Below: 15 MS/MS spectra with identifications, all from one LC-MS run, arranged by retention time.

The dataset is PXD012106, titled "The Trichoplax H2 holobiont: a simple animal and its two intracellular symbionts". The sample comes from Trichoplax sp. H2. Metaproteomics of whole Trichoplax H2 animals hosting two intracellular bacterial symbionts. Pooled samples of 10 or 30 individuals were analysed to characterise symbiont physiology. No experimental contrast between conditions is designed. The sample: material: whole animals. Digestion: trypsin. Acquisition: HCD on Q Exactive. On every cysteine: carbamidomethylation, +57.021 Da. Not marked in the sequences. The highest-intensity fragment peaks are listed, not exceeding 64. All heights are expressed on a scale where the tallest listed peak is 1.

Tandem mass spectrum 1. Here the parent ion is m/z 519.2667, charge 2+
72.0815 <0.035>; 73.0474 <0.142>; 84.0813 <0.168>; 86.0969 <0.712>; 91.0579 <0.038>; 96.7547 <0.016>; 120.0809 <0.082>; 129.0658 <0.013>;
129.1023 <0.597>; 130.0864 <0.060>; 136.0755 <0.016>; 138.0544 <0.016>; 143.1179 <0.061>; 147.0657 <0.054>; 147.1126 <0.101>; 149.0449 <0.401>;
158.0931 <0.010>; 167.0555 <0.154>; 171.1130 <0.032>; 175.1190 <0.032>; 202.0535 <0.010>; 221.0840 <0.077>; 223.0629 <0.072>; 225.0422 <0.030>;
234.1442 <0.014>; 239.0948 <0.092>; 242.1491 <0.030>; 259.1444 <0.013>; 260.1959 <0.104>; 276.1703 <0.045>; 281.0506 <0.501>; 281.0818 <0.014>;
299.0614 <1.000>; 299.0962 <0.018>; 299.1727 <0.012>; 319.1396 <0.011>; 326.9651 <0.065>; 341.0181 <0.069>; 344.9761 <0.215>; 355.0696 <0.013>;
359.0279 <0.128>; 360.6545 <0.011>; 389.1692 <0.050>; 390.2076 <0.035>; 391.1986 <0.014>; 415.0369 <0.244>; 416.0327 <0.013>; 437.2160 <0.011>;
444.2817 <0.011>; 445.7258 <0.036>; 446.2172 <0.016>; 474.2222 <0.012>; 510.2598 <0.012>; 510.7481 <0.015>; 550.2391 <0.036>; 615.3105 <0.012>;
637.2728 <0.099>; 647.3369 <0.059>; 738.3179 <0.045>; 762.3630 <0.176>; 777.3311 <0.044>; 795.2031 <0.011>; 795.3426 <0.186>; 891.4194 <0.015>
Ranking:
* FKDGSQDLK - 95%
Molecular formula: C45H72N12O16
Calculated mass: 1036.5189 Da
Backbone bonds with an ion: 5 of 8
Residues whose order the peaks leave open: G4-D7
Fragment assignments:
- 147.1126: y1
- 260.1959: y2
- 647.3369: y6
- 762.3630: y7
- 445.7258: y8^2
- 276.1703: b2
- 391.1986: b3
- 891.4194: b8
- 446.2172: b8^2
- 129.1023: y1-H2O
- 130.0864: y1-NH3
- 259.1444: b2-NH3
- 437.2160: b8-H2O^2
- 510.2598: prec-H2O^2
- 510.7481: prec-NH3^2
- 84.0813: imm(K-NH3)
- 86.0969: imm(L/I)
- 120.0809: imm(F)
Probably mixed in: AGIGTSCTNR, charge 2, m/z 518.75; its peaks: b2 129.0658, y1 175.1190, b3 242.1491, b4 299.1727, y3 390.2076, y4 550.2391, y5 637.2728, y6 738.3179, y7 795.3426

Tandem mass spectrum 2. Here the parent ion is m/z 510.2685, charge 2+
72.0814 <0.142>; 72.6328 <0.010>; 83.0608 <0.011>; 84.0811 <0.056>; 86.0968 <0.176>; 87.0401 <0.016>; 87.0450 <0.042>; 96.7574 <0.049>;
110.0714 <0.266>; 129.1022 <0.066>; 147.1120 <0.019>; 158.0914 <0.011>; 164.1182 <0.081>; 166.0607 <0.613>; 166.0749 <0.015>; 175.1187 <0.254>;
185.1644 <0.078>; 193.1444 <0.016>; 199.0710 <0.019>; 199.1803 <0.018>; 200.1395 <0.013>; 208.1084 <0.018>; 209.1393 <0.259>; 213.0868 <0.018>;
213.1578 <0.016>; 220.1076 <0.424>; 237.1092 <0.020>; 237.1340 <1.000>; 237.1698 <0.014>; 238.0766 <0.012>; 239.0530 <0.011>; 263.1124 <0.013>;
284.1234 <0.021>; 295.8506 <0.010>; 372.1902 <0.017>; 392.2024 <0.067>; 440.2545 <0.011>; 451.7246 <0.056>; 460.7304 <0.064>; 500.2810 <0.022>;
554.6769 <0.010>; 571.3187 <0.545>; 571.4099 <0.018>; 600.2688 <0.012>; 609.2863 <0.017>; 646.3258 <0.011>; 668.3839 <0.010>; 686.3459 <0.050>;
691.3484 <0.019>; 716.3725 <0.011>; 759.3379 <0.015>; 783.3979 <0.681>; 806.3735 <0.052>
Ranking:
* VHPDAPLDR - 99%
Molecular formula: C44H70N14O14
Calculated mass: 1018.5196 Da
Backbone bonds with an ion: 6 of 8
Residues whose order the peaks leave open: P6-D8
Fragment assignments:
- 175.1187: y1
- 500.2810: y4
- 571.3187: y5
- 686.3459: y6
- 783.3979: y7
- 392.2024: y7^2
- 460.7304: y8^2
- 237.1340: b2
- 158.0914: y1-NH3
- 451.7246: y8-H2O^2
- 209.1393: a2
- 213.0868: PD internal
- 284.1234: PDA internal
- 609.2863: PDAPLD internal
- 72.0814: imm(V)
- 86.0968: imm(L/I)
- 110.0714: imm(H)

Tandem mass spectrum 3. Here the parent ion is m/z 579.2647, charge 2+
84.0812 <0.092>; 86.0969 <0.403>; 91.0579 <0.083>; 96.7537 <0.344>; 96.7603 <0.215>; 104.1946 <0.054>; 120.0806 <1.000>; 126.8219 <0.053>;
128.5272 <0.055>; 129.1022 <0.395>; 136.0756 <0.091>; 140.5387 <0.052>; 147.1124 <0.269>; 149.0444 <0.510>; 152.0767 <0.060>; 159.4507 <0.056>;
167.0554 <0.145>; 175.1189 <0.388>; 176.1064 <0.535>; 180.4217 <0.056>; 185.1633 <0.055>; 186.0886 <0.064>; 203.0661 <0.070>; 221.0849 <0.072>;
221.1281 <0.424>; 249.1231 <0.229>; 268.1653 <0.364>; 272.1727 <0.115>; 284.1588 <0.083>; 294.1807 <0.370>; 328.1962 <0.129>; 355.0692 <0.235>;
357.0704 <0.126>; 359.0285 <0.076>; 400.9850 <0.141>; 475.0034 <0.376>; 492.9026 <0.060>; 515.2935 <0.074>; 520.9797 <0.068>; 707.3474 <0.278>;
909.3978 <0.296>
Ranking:
* FTSDANYSPR - 90%
Molecular formula: C50H72N14O18
Calculated mass: 1156.5149 Da
Backbone bonds with an ion: 4 of 9
Residues whose order the peaks leave open: F1-T2, S3-D4, A5-S8
Fragment assignments:
- 175.1189: y1
- 272.1727: y2
- 707.3474: y6
- 909.3978: y8
- 249.1231: b2
- 221.1281: a2
- 120.0806: imm(F)
- 136.0756: imm(Y)

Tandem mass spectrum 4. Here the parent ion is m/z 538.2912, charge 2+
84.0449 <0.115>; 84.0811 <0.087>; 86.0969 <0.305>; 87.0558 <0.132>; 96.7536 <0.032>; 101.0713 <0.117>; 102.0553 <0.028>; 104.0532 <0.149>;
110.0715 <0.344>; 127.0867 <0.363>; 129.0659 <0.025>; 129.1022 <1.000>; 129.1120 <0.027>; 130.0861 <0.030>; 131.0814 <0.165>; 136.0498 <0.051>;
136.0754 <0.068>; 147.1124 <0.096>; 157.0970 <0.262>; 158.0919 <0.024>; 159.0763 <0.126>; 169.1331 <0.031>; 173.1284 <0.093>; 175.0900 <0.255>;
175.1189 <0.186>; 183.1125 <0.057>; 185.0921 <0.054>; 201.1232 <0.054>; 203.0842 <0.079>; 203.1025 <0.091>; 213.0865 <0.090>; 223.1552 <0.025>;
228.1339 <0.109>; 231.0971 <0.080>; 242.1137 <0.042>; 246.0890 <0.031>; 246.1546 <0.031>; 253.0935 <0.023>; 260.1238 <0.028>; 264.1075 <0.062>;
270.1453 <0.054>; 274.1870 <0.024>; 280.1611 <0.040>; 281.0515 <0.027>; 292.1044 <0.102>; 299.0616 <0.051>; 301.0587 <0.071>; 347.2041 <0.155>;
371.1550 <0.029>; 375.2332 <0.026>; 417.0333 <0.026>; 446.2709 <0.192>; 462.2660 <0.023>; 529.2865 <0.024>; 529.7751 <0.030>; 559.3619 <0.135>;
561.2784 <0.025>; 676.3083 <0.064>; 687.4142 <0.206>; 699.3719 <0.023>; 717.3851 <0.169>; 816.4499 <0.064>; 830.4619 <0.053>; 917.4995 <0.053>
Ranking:
* SATEQLVTAR - 99%
Molecular formula: C44H78N14O17
Calculated mass: 1074.5669 Da
Backbone bonds with an ion: 8 of 9
Residues whose order the peaks leave open: S1-A2
Fragment assignments:
- 175.1189: y1
- 246.1546: y2
- 347.2041: y3
- 446.2709: y4
- 559.3619: y5
- 687.4142: y6
- 816.4499: y7
- 917.4995: y8
- 159.0763: b2
- 260.1238: b3
- 158.0919: y1-NH3
- 242.1137: b3-H2O
- 371.1550: b4-H2O
- 131.0814: a2
- 529.2865: prec-H2O^2
- 529.7751: prec-NH3^2
- 84.0449: imm(E-H2O)
- 86.0969: imm(L/I)
- 101.0713: imm(Q)
- 102.0553: imm(E)
- 129.1120: imm(R)
Probably mixed in: GVAM[+15.9949]NPVDHPHGGGNHQHIGTPSTVR, charge 5, m/z 538.46; its peaks: b2 157.0970, b3 228.1339, y2 274.1870, y3 375.2332, y4 462.2660, y7 717.3851

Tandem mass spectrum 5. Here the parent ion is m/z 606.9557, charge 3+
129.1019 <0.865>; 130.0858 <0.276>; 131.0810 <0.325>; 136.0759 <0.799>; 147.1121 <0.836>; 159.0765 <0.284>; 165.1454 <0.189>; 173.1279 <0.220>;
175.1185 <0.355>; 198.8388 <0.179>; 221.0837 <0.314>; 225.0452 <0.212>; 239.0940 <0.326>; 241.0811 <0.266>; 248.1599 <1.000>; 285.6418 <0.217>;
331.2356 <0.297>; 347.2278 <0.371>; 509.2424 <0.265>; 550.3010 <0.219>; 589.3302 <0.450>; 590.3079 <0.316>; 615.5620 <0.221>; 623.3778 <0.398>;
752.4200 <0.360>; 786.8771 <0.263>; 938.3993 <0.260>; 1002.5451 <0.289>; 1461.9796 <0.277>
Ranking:
* SAVHNQDGEEEYLVTK - 99%
Molecular formula: C77H119N21O30
Calculated mass: 1817.8432 Da
Backbone bonds with an ion: 8 of 15
Residues whose order the peaks leave open: S1-A2, V3-N5, Q6-E9, Y12-L13
Fragment assignments:
- 147.1121: y1
- 248.1599: y2
- 347.2278: y3
- 623.3778: y5
- 752.4200: y6
- 159.0765: b2
- 509.2424: b5
- 938.3993: b9
- 129.1019: y1-H2O
- 130.0858: y1-NH3
- 131.0810: a2
- 136.0759: imm(Y)

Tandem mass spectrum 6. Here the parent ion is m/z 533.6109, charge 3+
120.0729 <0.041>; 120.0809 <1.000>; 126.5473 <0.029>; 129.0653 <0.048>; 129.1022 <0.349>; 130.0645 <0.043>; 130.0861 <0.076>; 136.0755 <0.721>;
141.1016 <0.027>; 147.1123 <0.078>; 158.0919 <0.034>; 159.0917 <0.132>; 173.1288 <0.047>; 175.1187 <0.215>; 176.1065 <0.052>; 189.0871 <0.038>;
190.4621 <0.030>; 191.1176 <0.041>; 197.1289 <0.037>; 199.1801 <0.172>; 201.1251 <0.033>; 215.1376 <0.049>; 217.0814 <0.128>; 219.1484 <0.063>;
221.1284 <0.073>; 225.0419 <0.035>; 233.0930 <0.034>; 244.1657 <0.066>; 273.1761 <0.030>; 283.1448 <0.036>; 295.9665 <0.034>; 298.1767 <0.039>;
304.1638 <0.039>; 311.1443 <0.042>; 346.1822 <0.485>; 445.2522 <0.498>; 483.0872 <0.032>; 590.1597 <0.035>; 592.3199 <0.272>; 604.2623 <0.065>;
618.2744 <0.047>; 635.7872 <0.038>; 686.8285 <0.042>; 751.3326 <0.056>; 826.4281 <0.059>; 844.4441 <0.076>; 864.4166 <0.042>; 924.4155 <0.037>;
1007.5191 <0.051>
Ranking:
* ILKESTGDYFVGNR - 90%
Molecular formula: C71H111N19O23
Calculated mass: 1597.8100 Da
Backbone bonds with an ion: 6 of 13
Residues whose order the peaks leave open: K3-D8, G12-N13
Fragment assignments:
- 175.1187: y1
- 346.1822: y3
- 445.2522: y4
- 592.3199: y5
- 686.8285: y12^2
- 844.4441: b8
- 158.0919: y1-NH3
- 826.4281: b8-H2O
- 199.1801: a2
- 189.0871: ST internal
- 217.0814: ES internal
- 304.1638: FVG internal
- 120.0809: imm(F)
- 136.0755: imm(Y)

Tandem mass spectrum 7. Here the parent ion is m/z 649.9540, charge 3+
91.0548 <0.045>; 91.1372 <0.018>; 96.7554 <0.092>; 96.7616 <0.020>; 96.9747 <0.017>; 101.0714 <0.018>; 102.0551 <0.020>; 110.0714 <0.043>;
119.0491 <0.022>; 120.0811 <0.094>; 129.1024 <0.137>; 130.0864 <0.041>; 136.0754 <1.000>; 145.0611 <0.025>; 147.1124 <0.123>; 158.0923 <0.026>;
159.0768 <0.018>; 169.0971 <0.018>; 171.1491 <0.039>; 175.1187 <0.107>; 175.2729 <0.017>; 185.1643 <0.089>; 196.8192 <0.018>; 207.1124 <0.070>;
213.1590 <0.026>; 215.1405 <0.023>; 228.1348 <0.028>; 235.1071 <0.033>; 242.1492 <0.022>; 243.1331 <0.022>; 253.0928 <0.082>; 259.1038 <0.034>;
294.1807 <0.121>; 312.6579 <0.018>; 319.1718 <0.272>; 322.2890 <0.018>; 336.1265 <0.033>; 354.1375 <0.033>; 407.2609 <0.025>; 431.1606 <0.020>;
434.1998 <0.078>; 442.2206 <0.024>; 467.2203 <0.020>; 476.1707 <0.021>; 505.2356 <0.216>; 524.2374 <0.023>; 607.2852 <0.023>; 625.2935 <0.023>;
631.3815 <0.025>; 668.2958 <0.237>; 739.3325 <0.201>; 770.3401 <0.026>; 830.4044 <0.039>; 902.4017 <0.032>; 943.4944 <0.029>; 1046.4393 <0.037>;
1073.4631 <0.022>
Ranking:
* DHTLGTYSGNYAYADGSR - 99%
Molecular formula: C83H118N24O31
Calculated mass: 1946.8395 Da
Backbone bonds with an ion: 13 of 17
Residues whose order the peaks leave open: D1-H2, Y7-S8, G9-N10, G16-S17
Fragment assignments:
- 175.1187: y1
- 319.1718: y3
- 434.1998: y4
- 505.2356: y5
- 668.2958: y6
- 739.3325: y7
- 902.4017: y8
- 1073.4631: y10
- 253.0928: b2
- 354.1375: b3
- 467.2203: b4
- 524.2374: b5
- 625.2935: b6
- 1046.4393: b10
- 158.0923: y1-NH3
- 336.1265: b3-H2O
- 607.2852: b6-H2O
- 770.3401: b7-H2O
- 145.0611: SG internal
- 159.0768: GT internal
- 207.1124: YA-CO internal
- 215.1405: TL internal
- 235.1071: YA internal
- 259.1038: SGN internal
- 110.0714: imm(H)
- 136.0754: imm(Y)

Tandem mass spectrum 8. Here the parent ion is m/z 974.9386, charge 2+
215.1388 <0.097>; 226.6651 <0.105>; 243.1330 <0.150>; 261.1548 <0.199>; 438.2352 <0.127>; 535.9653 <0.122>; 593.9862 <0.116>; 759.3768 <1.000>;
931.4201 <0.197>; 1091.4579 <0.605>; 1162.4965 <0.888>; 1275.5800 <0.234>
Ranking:
* LEESNTLACGDPCQLNK - 90%
Molecular formula: C78H129N23O31S2
Calculated mass: 1947.8666 Da
Backbone bonds with an ion: 7 of 16
Residues whose order the peaks leave open: L1-E2, E3-T6, G10-D11, P12-L15, N16-K17
Fragment assignments:
- 261.1548: y2
- 759.3768: y6
- 931.4201: y8
- 1091.4579: y9
- 1162.4965: y10
- 1275.5800: y11
- 243.1330: b2
- 215.1388: a2

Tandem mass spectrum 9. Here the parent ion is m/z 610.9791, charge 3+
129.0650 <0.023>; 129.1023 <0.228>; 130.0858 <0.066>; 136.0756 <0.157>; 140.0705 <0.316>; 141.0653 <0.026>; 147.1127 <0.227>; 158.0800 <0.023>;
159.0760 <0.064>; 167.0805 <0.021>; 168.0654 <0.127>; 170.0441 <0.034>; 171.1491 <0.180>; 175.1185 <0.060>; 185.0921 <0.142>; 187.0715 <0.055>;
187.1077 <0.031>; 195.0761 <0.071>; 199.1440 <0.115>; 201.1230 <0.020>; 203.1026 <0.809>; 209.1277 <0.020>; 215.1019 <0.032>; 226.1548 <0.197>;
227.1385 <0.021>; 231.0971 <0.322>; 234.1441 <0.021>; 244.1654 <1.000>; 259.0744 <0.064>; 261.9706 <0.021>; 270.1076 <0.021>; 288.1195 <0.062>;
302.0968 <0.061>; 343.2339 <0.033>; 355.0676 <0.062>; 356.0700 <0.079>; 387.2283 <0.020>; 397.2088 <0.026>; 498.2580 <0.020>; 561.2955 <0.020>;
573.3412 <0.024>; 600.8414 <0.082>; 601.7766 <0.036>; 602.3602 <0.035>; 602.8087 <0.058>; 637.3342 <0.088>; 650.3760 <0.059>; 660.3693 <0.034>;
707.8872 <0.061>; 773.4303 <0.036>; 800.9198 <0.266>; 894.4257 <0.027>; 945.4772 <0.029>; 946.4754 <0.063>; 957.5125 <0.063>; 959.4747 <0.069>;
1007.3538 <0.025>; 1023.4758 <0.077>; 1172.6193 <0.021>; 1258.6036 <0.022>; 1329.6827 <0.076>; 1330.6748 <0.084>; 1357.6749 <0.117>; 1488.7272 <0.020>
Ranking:
* TEGEDVAEARPIGYVPK - 99%
Molecular formula: C80H127N21O28
Calculated mass: 1829.9159 Da
Backbone bonds with an ion: 9 of 16
Residues whose order the peaks leave open: T1-E2, A7-R10, P11-Y14
Fragment assignments:
- 147.1127: y1
- 244.1654: y2
- 343.2339: y3
- 387.2283: y7^2
- 600.8414: y11^2
- 650.3760: y12^2
- 707.8872: y13^2
- 800.9198: y15^2
- 231.0971: b2
- 288.1195: b3
- 129.1023: y1-H2O
- 130.0858: y1-NH3
- 226.1548: y2-H2O
- 227.1385: y2-NH3
- 270.1076: b3-H2O
- 203.1026: a2
- 159.0760: EG-CO internal
- 187.0715: EG internal
- 187.1077: DV-CO internal
- 215.1019: DV internal
- 302.0968: GED internal
- 136.0756: imm(Y)

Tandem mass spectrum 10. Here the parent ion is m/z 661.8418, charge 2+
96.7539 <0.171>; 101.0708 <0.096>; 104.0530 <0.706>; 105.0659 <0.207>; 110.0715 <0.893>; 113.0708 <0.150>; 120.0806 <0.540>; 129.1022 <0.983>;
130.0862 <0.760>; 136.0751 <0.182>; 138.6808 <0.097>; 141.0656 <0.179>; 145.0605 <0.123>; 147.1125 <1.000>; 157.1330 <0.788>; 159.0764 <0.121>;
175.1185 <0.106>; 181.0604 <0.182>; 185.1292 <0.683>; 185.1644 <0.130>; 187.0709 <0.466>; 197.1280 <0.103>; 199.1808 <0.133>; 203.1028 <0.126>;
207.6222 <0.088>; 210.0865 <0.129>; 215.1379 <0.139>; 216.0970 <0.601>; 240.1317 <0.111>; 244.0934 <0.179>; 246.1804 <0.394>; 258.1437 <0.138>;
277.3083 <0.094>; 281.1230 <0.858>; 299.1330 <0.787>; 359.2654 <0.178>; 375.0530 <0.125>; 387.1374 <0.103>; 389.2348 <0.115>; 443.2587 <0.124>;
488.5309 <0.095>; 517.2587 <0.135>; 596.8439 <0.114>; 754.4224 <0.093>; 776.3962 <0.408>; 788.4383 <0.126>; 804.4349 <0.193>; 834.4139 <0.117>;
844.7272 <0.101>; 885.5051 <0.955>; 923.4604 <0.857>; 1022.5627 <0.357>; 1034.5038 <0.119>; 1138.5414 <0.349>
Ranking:
* LASQFANAMLEK - 90%
Molecular formula: C58H95N15O18S
Calculated mass: 1321.6700 Da
Backbone bonds with an ion: 5 of 11
Residues whose order the peaks leave open: L1-A2, S3-Q4, A6-M9, L10-E11
Fragment assignments:
- 147.1125: y1
- 389.2348: y3
- 776.3962: y7
- 923.4604: y8
- 1138.5414: y10
- 185.1292: b2
- 129.1022: y1-H2O
- 130.0862: y1-NH3
- 258.1437: y2-H2O
- 1034.5038: y9-NH3
- 517.2587: y9-H2O^2
- 157.1330: a2
- 101.0708: imm(Q)
- 104.0530: imm(M)
- 120.0806: imm(F)

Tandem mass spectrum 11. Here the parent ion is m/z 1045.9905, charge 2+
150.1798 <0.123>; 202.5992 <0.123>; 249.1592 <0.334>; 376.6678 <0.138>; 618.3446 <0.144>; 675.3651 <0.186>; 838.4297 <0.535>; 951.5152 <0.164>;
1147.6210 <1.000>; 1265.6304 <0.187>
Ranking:
* YLDNDCYPVIYGGLDVSK - 90%
Molecular formula: C94H139N21O31S
Calculated mass: 2089.9667 Da
Backbone bonds with an ion: 4 of 17
Residues whose order the peaks leave open: Y1-V9, G13-K18
Fragment assignments:
- 618.3446: y6
- 675.3651: y7
- 838.4297: y8
- 951.5152: y9
- 249.1592: a2

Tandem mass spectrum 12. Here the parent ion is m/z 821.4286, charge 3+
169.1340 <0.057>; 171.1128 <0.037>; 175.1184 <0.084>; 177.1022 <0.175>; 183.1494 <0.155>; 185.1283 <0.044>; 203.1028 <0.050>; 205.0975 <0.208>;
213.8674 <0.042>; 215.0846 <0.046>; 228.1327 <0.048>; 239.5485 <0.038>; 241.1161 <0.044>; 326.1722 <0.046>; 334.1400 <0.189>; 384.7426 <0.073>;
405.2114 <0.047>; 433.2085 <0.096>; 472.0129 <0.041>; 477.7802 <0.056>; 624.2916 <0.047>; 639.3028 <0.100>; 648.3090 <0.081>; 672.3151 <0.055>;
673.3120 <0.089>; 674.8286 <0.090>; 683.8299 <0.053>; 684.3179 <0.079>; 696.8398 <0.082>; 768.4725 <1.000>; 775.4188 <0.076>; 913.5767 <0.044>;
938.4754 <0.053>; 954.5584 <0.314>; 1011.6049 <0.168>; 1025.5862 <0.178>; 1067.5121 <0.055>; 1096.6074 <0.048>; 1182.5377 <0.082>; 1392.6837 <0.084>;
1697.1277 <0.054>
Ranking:
* QIEGHTICALGDAAAWPVQGLVR - 90%
Molecular formula: C108H172N32O32S
Calculated mass: 2461.2536 Da
Backbone bonds with an ion: 6 of 22
Residues whose order the peaks leave open: Q1-D12, P17-V22
Fragment assignments:
- 175.1184: y1
- 768.4725: y7
- 384.7426: y7^2
- 954.5584: y8
- 477.7802: y8^2
- 1025.5862: y9
- 1096.6074: y10
- 648.3090: b12^2
- 683.8299: b13^2
- 639.3028: b12-H2O^2
- 674.8286: b13-H2O^2
- 171.1128: LG internal
- 185.1283: AL internal
- 228.1327: VQ internal

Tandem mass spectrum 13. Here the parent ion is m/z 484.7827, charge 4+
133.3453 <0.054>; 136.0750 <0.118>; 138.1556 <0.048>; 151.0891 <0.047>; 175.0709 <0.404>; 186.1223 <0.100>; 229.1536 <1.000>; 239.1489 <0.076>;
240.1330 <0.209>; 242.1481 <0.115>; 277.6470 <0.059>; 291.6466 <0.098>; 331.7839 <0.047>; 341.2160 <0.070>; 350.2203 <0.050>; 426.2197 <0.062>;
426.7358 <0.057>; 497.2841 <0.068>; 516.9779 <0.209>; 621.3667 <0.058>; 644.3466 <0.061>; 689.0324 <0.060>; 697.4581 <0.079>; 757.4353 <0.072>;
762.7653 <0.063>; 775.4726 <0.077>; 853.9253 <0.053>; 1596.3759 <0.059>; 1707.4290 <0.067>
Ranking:
* DSGKPPLFFIHVIQKPL - 90%
Molecular formula: C94H146N22O22
Calculated mass: 1935.0982 Da
Backbone bonds with an ion: 5 of 16
Residues whose order the peaks leave open: D1-K4, F8-H11, V12-K15, P16-L17
Fragment assignments:
- 229.1536: y2
- 697.4581: y6
- 621.3667: y10^2
- 516.9779: y13^3
- 291.6466: b6^2
- 175.0709: a2
- 186.1223: GK internal
- 242.1481: IQ internal
- 341.2160: VIQ internal
- 497.2841: FIHV internal

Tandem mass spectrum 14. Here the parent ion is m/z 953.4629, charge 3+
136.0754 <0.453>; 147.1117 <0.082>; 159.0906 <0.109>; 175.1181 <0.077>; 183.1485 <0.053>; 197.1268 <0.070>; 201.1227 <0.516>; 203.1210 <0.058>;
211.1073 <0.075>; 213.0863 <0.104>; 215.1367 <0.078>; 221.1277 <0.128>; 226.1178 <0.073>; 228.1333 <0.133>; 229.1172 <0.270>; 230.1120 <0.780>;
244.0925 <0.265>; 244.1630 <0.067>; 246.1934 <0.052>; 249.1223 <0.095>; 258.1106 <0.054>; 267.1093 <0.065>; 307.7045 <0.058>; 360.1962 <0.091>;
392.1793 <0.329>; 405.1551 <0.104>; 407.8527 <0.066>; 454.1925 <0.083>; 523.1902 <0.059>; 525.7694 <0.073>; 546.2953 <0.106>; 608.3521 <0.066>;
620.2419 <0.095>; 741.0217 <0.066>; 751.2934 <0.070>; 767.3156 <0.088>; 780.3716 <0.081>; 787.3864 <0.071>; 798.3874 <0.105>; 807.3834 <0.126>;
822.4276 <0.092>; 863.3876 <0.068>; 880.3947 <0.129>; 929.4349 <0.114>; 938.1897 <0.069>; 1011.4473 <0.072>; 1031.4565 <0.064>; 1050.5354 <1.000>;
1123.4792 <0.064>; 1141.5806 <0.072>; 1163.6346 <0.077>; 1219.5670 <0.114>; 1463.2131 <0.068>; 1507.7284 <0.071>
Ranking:
* EVGADLNVMPFCSQFIPMDVINHPK - 90%
Molecular formula: C127H196N32O37S3
Calculated mass: 2857.3601 Da
Backbone bonds with an ion: 9 of 24
Residues whose order the peaks leave open: E1-V2, G3-V8, P10-F15, P17-M18, D19-V20, I21-H23
Fragment assignments:
- 147.1117: y1
- 244.1630: y2
- 608.3521: y5
- 822.4276: y7
- 1050.5354: y9
- 525.7694: y9^2
- 1163.6346: y10
- 229.1172: b2
- 798.3874: b8
- 929.4349: b9
- 211.1073: b2-H2O
- 454.1925: b5-H2O
- 780.3716: b8-H2O
- 201.1227: a2
- 228.1333: VGA internal
- 244.0925: GAD internal
- 405.1551: PFC internal
- 523.1902: FCSQ internal
- 620.2419: PFCSQ internal
- 767.3156: PFCSQF internal

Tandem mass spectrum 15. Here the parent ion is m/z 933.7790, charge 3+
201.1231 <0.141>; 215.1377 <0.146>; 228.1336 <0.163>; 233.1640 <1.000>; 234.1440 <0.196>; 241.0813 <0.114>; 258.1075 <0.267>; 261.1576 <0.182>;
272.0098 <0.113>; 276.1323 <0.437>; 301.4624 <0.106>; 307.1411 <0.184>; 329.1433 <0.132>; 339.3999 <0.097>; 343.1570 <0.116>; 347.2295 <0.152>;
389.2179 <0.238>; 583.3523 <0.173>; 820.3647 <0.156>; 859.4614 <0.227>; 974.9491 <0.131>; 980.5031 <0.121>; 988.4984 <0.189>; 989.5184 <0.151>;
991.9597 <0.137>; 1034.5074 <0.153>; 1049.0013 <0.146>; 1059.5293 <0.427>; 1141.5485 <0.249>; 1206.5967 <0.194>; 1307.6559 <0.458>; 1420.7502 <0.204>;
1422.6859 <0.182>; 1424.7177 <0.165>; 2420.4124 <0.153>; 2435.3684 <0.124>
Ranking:
* IFQEADLDNDSMLTFAEFEHVISK - 99%
Molecular formula: C125H187N29O42S
Calculated mass: 2798.3109 Da
Backbone bonds with an ion: 13 of 23
Residues whose order the peaks leave open: I1-F2, A5-L7, D8-M12, F18-E19, H20-V21, S23-K24
Fragment assignments:
- 234.1440: y2
- 347.2295: y3
- 583.3523: y5
- 859.4614: y7
- 988.4984: y8
- 1059.5293: y9
- 1206.5967: y10
- 1307.6559: y11
- 1420.7502: y12
- 991.9597: y17^2
- 1141.5485: y20^2
- 261.1576: b2
- 389.2179: b3
- 215.1377: y4-NH3^2
- 233.1640: a2
- 201.1231: IS internal
- 258.1075: QE internal
- 276.1323: FQ internal
- 329.1433: QEA internal
- 343.1570: LDN internal